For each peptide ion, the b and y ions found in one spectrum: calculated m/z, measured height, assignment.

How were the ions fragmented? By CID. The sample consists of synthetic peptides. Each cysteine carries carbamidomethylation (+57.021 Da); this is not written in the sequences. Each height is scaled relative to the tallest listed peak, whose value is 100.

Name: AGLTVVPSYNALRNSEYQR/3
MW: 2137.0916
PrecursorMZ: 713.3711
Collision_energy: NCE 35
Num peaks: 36
242.150 1 b3
298.145 1 y4^2+
303.178 1 y2
343.198 4 b4
398.683 1 y6^2+
442.266 9 b5
466.241 1 y3
476.733 1 y7^2+
533.275 1 y8^2+
541.334 12 b6
595.283 2 y4
625.815 2 y10^2+
638.387 4 b7
671.878 2 b13^2+
682.315 6 y5
707.347 7 y11^2+
725.419 1 b8
772.415 1 b15^2+
796.358 1 y6
799.390 100 y13^2+
836.936 1 b16^2+
848.924 91 y14^2+
888.483 1 b9
898.458 34 y15^2+
918.468 1 b17^2+
948.982 26 y16^2+
952.460 1 y7
982.497 1 b18^2+
1002.525 1 b10
1005.524 1 y17^2+
1065.544 1 y8
1073.563 1 b11
1136.581 1 y9
1186.647 1 b12
1250.624 1 y10
1342.748 1 b13

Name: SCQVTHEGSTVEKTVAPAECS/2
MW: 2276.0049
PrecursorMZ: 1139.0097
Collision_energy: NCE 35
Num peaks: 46
376.129 1 b3
395.123 2 y3
466.160 3 y4
475.197 2 b4
544.227 2 b10^2+
546.255 1 y10^2+
563.213 46 y5
634.250 30 y6
646.314 1 y12^2+
713.304 6 b6
718.340 2 y14^2+
722.330 2 b13^2+
733.319 2 y7
772.854 3 b14^2+
782.862 2 y15^2+
822.388 1 b15^2+
834.366 5 y8
842.346 15 b7
851.391 2 y16^2+
857.907 1 b16^2+
899.368 5 b8
906.433 3 b17^2+
941.952 7 b18^2+
951.449 3 y18^2+
962.461 9 y9
986.400 6 b9
1006.473 30 b19^2+
1015.478 4 y19^2+
1086.488 29 b20^2+
1087.447 7 b10
1091.504 12 y10
1095.494 14 y20^2+
1186.516 10 b11
1190.572 10 y11
1291.620 7 y12
1315.558 22 b12
1378.652 2 y13
1435.673 22 y14
1443.653 17 b13
1544.701 3 b14
1564.716 11 y15
1643.769 43 b15
1701.775 6 y16
1714.807 100 b16
1802.823 5 y17
1811.859 1 b17

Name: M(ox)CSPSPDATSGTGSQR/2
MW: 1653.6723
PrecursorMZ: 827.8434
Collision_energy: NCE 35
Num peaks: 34
303.178 2 y2
308.073 24 b2
390.210 3 y3
395.105 25 b3
397.194 1 y8^2+
447.231 13 y4
492.158 1 b4
538.752 5 y11^2+
548.279 5 y5
579.190 15 b5
582.268 1 y12^2+
605.300 16 y6
630.794 14 y13^2+
674.310 25 y14^2+
676.243 1 b6
692.332 29 y7
754.326 2 y15^2+
791.270 11 b7
793.380 24 y8
862.307 8 b8
864.417 20 y9
963.355 10 b9
979.444 3 y10
1050.387 5 b10
1076.497 69 y11
1107.408 2 b11
1163.529 7 y12
1208.456 6 b12
1260.582 100 y13
1265.477 2 b13
1347.614 25 y14
1352.509 2 b14
1480.568 3 b15
1507.644 1 y15

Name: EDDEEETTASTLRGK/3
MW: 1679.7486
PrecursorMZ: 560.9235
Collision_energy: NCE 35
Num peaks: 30
204.134 2 y2
237.163 2 y4^2+
245.077 16 b2
287.687 7 y5^2+
331.203 11 y6^2+
360.104 1 b3
360.235 1 y3
366.722 12 y7^2+
417.246 19 y8^2+
467.769 64 y9^2+
489.146 3 b4
532.291 77 y10^2+
574.367 1 y5
596.812 100 y11^2+
618.189 1 b5
661.333 34 y12^2+
661.399 34 y6
718.847 32 y13^2+
732.436 4 y7
739.318 1 b13^2+
747.232 1 b6
767.829 4 b14^2+
776.360 9 y14^2+
833.484 1 y8
848.279 1 b7
934.532 1 y9
949.327 1 b8
1020.364 1 b9
1063.574 1 y10
1208.444 1 b11

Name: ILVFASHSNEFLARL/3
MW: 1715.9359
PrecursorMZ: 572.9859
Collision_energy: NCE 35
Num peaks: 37
227.175 9 b2
236.666 1 y4^2+
288.203 1 y2
310.200 1 y5^2+
326.244 3 b3
359.240 5 y3
374.721 1 y6^2+
384.724 1 b7^2+
428.240 1 b8^2+
472.324 8 y4
473.312 3 b4
475.259 1 y8^2+
485.261 2 b9^2+
543.788 1 y9^2+
544.349 3 b5
549.783 7 b10^2+
587.304 3 y10^2+
619.393 6 y5
622.823 9 y11^2+
623.317 9 b11^2+
631.381 1 b6
679.859 6 b12^2+
696.357 20 y12^2+
715.377 1 b13^2+
745.891 100 y13^2+
748.435 2 y6
768.440 1 b7
793.428 7 b14^2+
802.433 7 y14^2+
855.472 1 b8
862.478 1 y7
949.510 1 y8
969.515 1 b9
1086.569 1 y9
1098.558 2 b10
1173.601 1 y10
1245.626 1 b11

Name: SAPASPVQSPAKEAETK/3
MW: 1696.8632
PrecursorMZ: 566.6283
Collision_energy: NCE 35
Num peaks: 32
159.076 1 b2
248.160 2 y2
256.129 1 b3
289.145 1 y5^2+
327.166 2 b4
353.193 1 y6^2+
377.203 1 y3
414.198 2 b5
437.237 1 y8^2+
448.240 1 y4
480.753 1 y9^2+
511.251 1 b6
544.783 2 y10^2+
561.301 1 b12^2+
577.283 1 y5
594.317 1 y11^2+
610.320 1 b7
642.843 14 y12^2+
661.341 1 b14^2+
686.359 15 y13^2+
705.378 1 y6
721.878 9 y14^2+
725.862 1 b15^2+
738.378 1 b8
770.404 100 y15^2+
776.386 1 b16^2+
776.415 1 y7
825.410 1 b9
873.468 1 y8
922.463 1 b10
960.500 1 y9
993.500 1 b11

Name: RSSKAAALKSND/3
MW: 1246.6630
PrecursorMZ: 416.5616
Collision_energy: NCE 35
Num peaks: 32
134.045 24 y1
230.137 8 b4^2+
232.111 29 y4^2+
244.140 8 b2
248.088 10 y2
265.656 39 b5^2+
301.174 48 b6^2+
324.172 12 y6^2+
331.172 23 b3
335.120 10 y3
336.693 51 b7^2+
359.690 25 y7^2+
393.235 34 b8^2+
395.209 51 y8^2+
457.283 22 b9^2+
459.256 69 y9^2+
459.267 69 b4
463.215 24 y4
500.799 20 b10^2+
502.772 21 y10^2+
530.305 43 b5
546.288 17 y11^2+
557.820 71 b11^2+
576.299 52 y5
601.342 100 b6
647.336 68 y6
672.379 3 b7
718.373 24 y7
785.463 3 b8
789.410 8 y8
913.558 4 b9
917.505 1 y9